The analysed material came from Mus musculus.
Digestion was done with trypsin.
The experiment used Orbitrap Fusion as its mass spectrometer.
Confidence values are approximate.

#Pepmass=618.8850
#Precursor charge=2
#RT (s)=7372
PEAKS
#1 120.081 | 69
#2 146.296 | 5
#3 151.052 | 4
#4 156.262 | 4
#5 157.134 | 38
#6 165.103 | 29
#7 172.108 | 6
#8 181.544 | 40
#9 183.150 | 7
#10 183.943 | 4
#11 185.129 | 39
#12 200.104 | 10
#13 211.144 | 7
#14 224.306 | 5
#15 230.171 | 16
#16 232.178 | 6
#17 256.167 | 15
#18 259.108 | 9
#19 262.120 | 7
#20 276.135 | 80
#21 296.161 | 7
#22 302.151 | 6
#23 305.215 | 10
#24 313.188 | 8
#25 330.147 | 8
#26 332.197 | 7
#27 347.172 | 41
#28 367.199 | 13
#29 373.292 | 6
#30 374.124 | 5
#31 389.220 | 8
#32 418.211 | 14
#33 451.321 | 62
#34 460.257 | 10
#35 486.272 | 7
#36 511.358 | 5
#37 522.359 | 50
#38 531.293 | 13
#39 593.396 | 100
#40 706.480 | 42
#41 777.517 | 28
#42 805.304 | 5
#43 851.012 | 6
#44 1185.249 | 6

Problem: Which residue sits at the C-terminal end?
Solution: Lysine (K).

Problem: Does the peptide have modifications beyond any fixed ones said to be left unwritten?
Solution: Yes. Modification list: a TMTpro tag on K9.

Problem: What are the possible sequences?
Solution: AIFQAIAAK[TMTpro]
Match confidence: 0.99
Other possibilities: -

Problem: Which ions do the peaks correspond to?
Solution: 593.396 is y3, 276.135 is internal FQ, 120.081 is imm(F), 451.321 is y1, 522.359 is y2, 706.480 is y4, 347.172 is internal FQA, 185.129 is b2, 157.134 is a2, 777.517 is y5, 256.167 is internal AIA, 531.293 is b5, 305.215 is tag ion, 460.257 is b4, 200.104 is internal QA, 389.220 is internal IFQ, 313.188 is internal QAI, 332.197 is b3, 172.108 is internal QA-CO